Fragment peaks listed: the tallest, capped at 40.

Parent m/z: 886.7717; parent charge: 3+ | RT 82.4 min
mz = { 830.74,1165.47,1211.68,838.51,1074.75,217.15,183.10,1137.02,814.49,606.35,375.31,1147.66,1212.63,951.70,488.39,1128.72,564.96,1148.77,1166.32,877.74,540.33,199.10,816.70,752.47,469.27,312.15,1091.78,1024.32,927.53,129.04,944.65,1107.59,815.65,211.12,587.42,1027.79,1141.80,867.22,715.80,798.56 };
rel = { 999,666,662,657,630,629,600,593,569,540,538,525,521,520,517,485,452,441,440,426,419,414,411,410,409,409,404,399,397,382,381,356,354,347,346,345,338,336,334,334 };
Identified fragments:
375.31 → y3
488.39 → y4
944.65 → y8
1091.78 → y9
867.22 → y15 2+
1024.32 → y17 2+
1137.02 → y20 2+
1165.47 → y21 2+
217.15 → b2
798.56 → b8
Best candidate: DTLGPGAWKPDDANEM[Oxidation]ETLLLVEK
Confidence in the match: 90%
Next best: none close
PTMs: oxidation on M16 | Molecular formula: C116H184N28O41S | Calculated mass: 2657.2894 Da | Mass error: +1.4 ppm | Share of listed intensity explained: 25% | Backbone bonds with an ion: 10 of 23 | Protein: Thioredoxin domain-containing protein (TGME49_258826, S8F409) | Location: 709-732 | Protein's organism: Toxoplasma gondii

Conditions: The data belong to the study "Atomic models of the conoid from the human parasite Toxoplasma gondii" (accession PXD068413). This sample is of Toxoplasma gondii origin. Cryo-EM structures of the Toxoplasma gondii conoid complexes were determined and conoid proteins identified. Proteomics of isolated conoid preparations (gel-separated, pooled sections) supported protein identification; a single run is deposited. Digestion protease: trypsin. Source instrument: Orbitrap Eclipse. Fragment m/z values are accurate only to about 0.5.